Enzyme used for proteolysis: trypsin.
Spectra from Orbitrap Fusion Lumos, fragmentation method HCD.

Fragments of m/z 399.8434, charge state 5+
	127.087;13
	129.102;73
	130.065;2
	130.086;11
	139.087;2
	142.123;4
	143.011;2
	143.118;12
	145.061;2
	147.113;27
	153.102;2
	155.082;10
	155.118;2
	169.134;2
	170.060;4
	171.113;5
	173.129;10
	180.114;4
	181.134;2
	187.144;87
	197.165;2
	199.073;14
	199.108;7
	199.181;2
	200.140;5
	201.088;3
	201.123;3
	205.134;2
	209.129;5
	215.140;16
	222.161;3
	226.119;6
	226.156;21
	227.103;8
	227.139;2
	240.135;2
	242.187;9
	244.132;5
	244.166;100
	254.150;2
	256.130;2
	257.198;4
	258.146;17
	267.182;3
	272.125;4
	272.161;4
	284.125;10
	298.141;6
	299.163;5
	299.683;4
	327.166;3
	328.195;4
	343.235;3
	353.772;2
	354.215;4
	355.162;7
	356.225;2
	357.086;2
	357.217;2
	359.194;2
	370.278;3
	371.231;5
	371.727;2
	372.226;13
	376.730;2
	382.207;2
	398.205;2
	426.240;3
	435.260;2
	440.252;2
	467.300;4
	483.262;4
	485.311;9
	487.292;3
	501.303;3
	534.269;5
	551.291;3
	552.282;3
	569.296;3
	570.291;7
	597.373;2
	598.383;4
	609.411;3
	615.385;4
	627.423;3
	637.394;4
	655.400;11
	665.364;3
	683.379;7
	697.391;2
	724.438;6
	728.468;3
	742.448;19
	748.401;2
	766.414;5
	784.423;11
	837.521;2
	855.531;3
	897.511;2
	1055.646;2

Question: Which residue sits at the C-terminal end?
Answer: Lysine (K)

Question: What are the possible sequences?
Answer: {"TLGPEAKSLLSGLLKKDPK": "confident, 99%"}

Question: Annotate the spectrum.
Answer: 129.102 is y1-H2O; 130.086 is y1-NH3; 147.113 is y1; 187.144 is a2; 215.140 is b2; 226.156 is y2-H2O; 227.139 is y2-NH3; 240.135 is internal LSG-H2O; 244.166 is y2; 254.150 is b3-H2O; 258.146 is internal LSG; 272.161 is b3; 284.125 is internal GPE; 298.141 is internal PEA; 299.683 is y5-NH3^2+; 355.162 is internal GPEA; 356.225 is y6-NH3^2+; 359.194 is y3; 371.231 is internal LLSG; 372.226 is internal KKD; 426.240 is internal PEAK; 440.252 is b9-H2O^2+; 485.311 is internal LKKD; 487.292 is y4; 569.296 is b6; 597.373 is y5-H2O; 615.385 is y5; 697.391 is b7; 728.468 is y6; 766.414 is b8-H2O; 784.423 is b8; 897.511 is b9

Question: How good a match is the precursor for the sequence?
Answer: The mass error is +1.5 ppm, as the calculated m/z is 399.8428.